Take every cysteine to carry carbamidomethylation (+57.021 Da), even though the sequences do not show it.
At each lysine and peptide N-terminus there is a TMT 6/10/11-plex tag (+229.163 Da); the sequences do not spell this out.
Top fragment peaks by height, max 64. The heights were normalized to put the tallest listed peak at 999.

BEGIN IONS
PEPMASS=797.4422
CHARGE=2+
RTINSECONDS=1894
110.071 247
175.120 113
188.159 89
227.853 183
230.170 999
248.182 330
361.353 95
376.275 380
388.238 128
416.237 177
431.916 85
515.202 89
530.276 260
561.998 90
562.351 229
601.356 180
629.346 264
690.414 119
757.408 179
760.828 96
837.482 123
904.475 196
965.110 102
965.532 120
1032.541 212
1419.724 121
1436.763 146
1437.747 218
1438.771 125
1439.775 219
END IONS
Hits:
1. GENVQFQWK, firm, 99%
Calculated mass: 1592.8717 Da
Precursor mass error: -1.1 ppm
Intensity explained: 57%
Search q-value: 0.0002
From protein: Reelin (RELN, P78509)
Position in protein: 321-329
Organism: Homo sapiens
Measured neutral mass: 1592.870 Da
Ion assignments: 230.170 = cleaved tag | 376.275 = y1 | 388.238 = a2 | 416.237 = b2 | 530.276 = b3 | 562.351 = y2 | 629.346 = b4 | 690.414 = y3 | 757.408 = b5 | 837.482 = y4 | 904.475 = b6 | 965.532 = y5 | 1032.541 = b7

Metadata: In terms of species, the sample is from Homo sapiens. Sample conditions: material: vitreous humor. Digestion protease: trypsin. Run on Orbitrap Exploris 480, fragmented with HCD.